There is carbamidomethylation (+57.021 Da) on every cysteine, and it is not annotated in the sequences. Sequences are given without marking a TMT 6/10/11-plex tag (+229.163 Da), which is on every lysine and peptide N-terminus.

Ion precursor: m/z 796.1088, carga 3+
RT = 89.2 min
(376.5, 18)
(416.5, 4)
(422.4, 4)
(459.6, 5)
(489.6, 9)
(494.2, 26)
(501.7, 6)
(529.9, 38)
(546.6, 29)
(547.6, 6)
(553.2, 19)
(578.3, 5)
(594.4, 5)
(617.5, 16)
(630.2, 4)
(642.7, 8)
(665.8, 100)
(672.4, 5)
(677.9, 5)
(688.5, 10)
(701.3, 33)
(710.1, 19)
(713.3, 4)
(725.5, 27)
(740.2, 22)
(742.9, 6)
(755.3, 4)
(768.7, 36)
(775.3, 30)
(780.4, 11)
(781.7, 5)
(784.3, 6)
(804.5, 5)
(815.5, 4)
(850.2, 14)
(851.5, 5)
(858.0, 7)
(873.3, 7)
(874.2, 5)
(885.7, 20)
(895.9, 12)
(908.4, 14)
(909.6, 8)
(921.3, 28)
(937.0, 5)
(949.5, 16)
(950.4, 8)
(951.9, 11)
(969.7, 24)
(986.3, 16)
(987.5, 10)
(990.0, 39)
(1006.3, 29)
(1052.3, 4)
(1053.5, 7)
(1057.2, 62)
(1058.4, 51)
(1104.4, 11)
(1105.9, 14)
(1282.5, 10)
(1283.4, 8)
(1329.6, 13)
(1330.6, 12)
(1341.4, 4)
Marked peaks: y3 = 546.6, y4 = 617.5, y5 = 688.5, y6 = 851.5, y7 = 908.4, y9 = 1104.4, y11 = 1329.6, y11 2+ = 665.8, y12 2+ = 701.3, y15 2+ = 858.0, b5 = 672.4, b7 = 873.3, b9 = 1057.2, b11 = 1282.5, b13 2+ = 740.2, b14 2+ = 768.7, b15 2+ = 850.2, b16 2+ = 885.7, b17 2+ = 921.3, b18 2+ = 949.5, b19 2+ = 1006.3, b8 or y18 2+ = 986.3, y3 iso1 = 547.6, b7 iso1 = 874.2, b9 iso1 = 1058.4, b11 iso1 = 1283.4, y11 iso1 = 1330.6
Proposed peptide: GEAGQSNIAPQPVGYAAGLK, probability 0.99
Intensity explained: 58%
Bonds covered: 12 of 19
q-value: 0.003
From protein: Protein PRRC1 (PRRC1, Q96M27)
Protein positions: 288-307
Precursor neutral mass: 2385.305 Da
Peptide ends: one end was not made by the enzyme

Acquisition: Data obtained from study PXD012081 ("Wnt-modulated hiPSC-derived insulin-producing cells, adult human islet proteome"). Origin (species): Homo sapiens. The sample: run type: fraction series; material: hiPSC-derived pancreatic endocrine cells and adult pancreatic islets (mixed in TMT pool); extract: basic pH reversed-phase peptide fraction. Peptides were generated by digestion with trypsin. MS/MS on Orbitrap Fusion, fragmentation by CID. Fragment tolerance: 0.5 m/z.